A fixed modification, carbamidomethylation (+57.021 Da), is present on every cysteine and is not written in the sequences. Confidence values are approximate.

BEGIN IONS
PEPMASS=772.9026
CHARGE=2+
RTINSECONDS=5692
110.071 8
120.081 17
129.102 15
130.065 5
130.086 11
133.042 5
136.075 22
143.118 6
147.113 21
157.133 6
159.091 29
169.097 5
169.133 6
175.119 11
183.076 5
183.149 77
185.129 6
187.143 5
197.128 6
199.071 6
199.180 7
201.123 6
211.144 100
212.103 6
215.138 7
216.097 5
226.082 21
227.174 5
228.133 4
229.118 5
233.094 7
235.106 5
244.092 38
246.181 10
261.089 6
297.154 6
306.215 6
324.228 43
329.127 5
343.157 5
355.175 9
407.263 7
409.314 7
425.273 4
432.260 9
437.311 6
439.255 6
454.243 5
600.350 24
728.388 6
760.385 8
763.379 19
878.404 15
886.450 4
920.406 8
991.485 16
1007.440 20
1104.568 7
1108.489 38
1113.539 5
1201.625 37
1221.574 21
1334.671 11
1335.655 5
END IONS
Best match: LPLLTSCCPAWVK
Match confidence: 0.99
Mods: only the fixed ones | Formula: C70H113N17O18S2 | Calculated monoisotopic mass: 1543.7891 Da | Backbone bonds with an ion: 10 of 12 | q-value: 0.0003 | Measured neutral mass: 1543.791 Da
Fragment matches:
m/z 129.10: y1-H2O
m/z 130.09: y1-NH3
m/z 133.04: C(cam) immonium
m/z 147.11: y1
m/z 159.09: W immonium
m/z 169.10: internal-PA
m/z 183.15: a2
m/z 187.14: internal-LT-CO
m/z 197.13: internal-LT-H2O
m/z 199.18: internal-LL-CO
m/z 211.14: b2
m/z 215.14: internal-LT
m/z 227.17: internal-LL
m/z 246.18: y2
m/z 306.22: b3-H2O
m/z 324.23: b3
m/z 329.13: internal-CPA
m/z 355.18: internal-PAW
m/z 409.31: a4
m/z 425.27: internal-PLLT
m/z 432.26: y3
m/z 437.31: b4
m/z 454.24: internal-PAWV
m/z 600.35: y5
m/z 760.39: y6
m/z 920.41: y7
m/z 1007.44: y8
m/z 1108.49: y9
m/z 1113.54: b10
m/z 1221.57: y10

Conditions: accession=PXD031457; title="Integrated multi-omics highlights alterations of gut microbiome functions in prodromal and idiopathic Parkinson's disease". The protease used was trypsin. Which instrument? Q Exactive HF.